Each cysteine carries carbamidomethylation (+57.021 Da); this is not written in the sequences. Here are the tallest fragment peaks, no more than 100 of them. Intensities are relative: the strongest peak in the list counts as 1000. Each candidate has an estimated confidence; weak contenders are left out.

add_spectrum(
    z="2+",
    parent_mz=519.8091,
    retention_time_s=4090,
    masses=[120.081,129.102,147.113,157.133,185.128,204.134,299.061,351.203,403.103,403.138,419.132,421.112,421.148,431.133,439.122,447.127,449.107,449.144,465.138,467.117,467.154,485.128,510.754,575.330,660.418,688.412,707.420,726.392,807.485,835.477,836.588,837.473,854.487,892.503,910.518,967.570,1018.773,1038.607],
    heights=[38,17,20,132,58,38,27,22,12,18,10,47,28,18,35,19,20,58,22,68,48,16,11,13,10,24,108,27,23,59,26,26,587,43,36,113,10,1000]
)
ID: ALFSRIFGK, secure
Backbone bonds with an ion: 7 of 8 | From protein: ADP-ribosylation factor 5 (ARF5, P84085) | Protein's organism: Homo sapiens
Matched peaks: imm(F) at 120.081; y1-H2O at 129.102; y1 at 147.113; a2 at 157.133; b2 at 185.128; y2 at 204.134; y3 at 351.203; b5 at 575.330; a6 at 660.418; b6 at 688.412; y6 at 707.420; a7 at 807.485; b7 at 835.477; y7 at 854.487; b8 at 892.503; y8 at 967.570; p at 1038.607

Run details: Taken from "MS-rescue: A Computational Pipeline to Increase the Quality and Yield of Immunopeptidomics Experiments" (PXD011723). Biological source: Homo sapiens. Measurement was carried out with no protease digestion. The instrument in this experiment was Orbitrap Fusion Lumos.